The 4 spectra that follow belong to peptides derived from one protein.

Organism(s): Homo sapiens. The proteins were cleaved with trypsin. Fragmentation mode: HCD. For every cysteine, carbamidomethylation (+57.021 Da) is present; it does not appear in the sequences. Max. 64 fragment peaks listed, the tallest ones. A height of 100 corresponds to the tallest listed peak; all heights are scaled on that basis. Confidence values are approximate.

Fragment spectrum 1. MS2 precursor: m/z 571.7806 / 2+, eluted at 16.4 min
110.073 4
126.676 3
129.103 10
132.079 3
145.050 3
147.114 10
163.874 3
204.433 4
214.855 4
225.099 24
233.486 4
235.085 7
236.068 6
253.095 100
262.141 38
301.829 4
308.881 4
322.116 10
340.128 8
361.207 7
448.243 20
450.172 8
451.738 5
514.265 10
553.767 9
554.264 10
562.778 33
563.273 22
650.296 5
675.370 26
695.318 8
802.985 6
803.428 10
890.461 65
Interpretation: DHSQGGISVDK
Probability correct: 0.99
Peaks accounted for: b(2) at 253.10, y(9) at 890.46, y(2) at 262.14, precursor-H2O^2+ at 562.78, y(7) at 675.37, a(2) at 225.10, precursor-NH3^2+ at 563.27, y(4) at 448.24, y(1) at 147.11, y(10)^2+ at 514.27, y(8) at 803.43, y(1)-H2O at 129.10, b(3)-H2O at 322.12, b(4)-H2O at 450.17, b(7) at 695.32, b(3) at 340.13, b(2)-H2O at 235.09, y(3) at 361.21, imm(H) at 110.07

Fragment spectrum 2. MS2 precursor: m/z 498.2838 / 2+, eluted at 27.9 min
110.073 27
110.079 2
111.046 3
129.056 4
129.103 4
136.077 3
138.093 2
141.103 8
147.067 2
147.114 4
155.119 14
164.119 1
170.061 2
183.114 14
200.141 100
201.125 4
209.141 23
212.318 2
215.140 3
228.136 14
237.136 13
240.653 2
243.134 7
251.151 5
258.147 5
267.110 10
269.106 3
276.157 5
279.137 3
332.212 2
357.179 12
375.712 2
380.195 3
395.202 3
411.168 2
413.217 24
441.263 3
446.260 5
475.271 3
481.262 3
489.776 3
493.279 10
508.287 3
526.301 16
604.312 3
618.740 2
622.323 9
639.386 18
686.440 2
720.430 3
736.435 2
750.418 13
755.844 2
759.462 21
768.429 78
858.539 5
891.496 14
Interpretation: NIEILHEK
Probability correct: 0.99
Peaks accounted for: a(2) at 200.14, y(6) at 768.43, imm(H) at 110.07, y(3) at 413.22, y(5) at 639.39, y(4) at 526.30, b(2) at 228.14, y(6)-H2O at 750.42, b(3) at 357.18, int EILH at 493.28, int HE at 267.11, int IE at 243.13, y(2) at 276.16, y(2)-H2O at 258.15, int LH at 251.15, y(1)-H2O at 129.10, y(1) at 147.11, int LHE at 380.20, int IE-CO at 215.14, y(7)^2+ at 441.26, y(4)-H2O at 508.29, y(3)-H2O at 395.20, y(6)-H2O^2+ at 375.71

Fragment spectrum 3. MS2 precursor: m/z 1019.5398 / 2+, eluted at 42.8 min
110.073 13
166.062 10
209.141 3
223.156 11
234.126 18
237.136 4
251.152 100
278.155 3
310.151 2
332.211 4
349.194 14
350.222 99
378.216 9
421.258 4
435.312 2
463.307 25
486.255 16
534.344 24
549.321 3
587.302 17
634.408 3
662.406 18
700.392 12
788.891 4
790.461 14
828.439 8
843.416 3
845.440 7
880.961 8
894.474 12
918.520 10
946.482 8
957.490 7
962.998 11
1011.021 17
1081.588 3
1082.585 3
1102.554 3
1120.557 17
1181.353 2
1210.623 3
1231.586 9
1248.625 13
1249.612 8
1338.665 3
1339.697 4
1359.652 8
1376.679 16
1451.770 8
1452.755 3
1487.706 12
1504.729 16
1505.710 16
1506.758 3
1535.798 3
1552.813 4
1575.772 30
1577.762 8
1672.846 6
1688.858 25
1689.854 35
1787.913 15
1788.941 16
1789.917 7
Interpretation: LHVLAQQQYEQLTHAMK
Probability correct: 0.99
Peaks accounted for: b(2) at 251.15, b(3) at 350.22, b(14) at 1689.85, y(13) at 1575.77, b(4) at 463.31, y(14) at 1688.86, b(5) at 534.34, b(6) at 662.41, precursor-NH3^2+ at 1011.02, y(5) at 587.30, y(9) at 1120.56, y(4) at 486.26, y(12) at 1504.73, y(11) at 1376.68, y(15) at 1787.91, y(3) at 349.19, b(7) at 790.46, y(10) at 1248.63, imm(H) at 110.07, y(15)^2+ at 894.47, y(12)-NH3 at 1487.71, y(6) at 700.39, y(16)^2+ at 963.00, a(2) at 223.16, b(8) at 918.52, y(10)-NH3 at 1231.59, b(15)^2+ at 880.96, b(12) at 1451.77, y(7) at 828.44, y(11)-NH3 at 1359.65, b(16)^2+ at 946.48, b(14)^2+ at 845.44, y(8) at 957.49, b(14)-NH3 at 1672.85, int HVLA at 421.26, b(3)-H2O at 332.21, b(13) at 1552.81, int HV at 237.14, b(9) isotope at 1082.59, b(11) at 1338.67, b(9) at 1081.59, b(13)-NH3 at 1535.80, b(10) at 1210.62, int HV-CO at 209.14, y(2) at 278.16, y(9)-H2O at 1102.55, a(6) at 634.41, a(4) at 435.31, int THA at 310.15

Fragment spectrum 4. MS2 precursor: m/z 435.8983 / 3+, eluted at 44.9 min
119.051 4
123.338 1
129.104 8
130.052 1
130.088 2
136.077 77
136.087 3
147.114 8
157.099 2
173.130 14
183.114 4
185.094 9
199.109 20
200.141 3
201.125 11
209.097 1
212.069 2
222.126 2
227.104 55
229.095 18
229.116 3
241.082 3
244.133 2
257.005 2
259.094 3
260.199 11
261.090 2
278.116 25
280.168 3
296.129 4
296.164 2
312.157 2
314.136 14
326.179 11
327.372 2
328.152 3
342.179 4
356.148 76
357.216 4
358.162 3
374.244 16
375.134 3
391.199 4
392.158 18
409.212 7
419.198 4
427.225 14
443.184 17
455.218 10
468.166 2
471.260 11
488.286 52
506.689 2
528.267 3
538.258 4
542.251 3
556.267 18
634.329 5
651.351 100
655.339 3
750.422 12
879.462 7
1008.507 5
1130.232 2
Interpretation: ISPEEVYNNLK
Probability correct: 0.99
Peaks accounted for: y(5) at 651.35, imm(Y) at 136.08, int PEE at 356.15, int PE at 227.10, y(4) at 488.29, int YN at 278.12, int PE-CO at 199.11, int NN at 229.10, b(5) at 556.27, int YNN at 392.16, int SPEE at 443.18, y(3) at 374.24, int SPE at 314.14, b(4) at 427.23, a(2) at 173.13, y(6) at 750.42, y(5)^2+ at 326.18, b(2) at 201.13, y(4)-NH3 at 471.26, y(2) at 260.20, int PEEV at 455.22, int SP at 185.09, y(1) at 147.11, y(1)-H2O at 129.10, y(7) at 879.46, b(4)-H2O at 409.21, y(5)-NH3 at 634.33, y(8) at 1008.51, int NNL at 342.18, b(5)-H2O at 538.26, y(3)-NH3 at 357.22, b(2)-H2O at 183.11, int SPE-H2O at 296.13, a(5) at 528.27, b(6) at 655.34, int EE-H2O at 241.08, int EE at 259.09, b(3)-H2O at 280.17, int EEV at 358.16, y(1)-NH3 at 130.09, int SP-CO at 157.10

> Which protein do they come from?
Putative methyltransferase NSUN7 (NSUN7, Q8NE18).

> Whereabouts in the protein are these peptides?
ISPEEVYNNLK (213-223), NIEILHEK (346-353), DHSQGGISVDK (400-410), LHVLAQQQYEQLTHAMK (411-427).

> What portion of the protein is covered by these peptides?
47 of 718 amino acid residues (7%).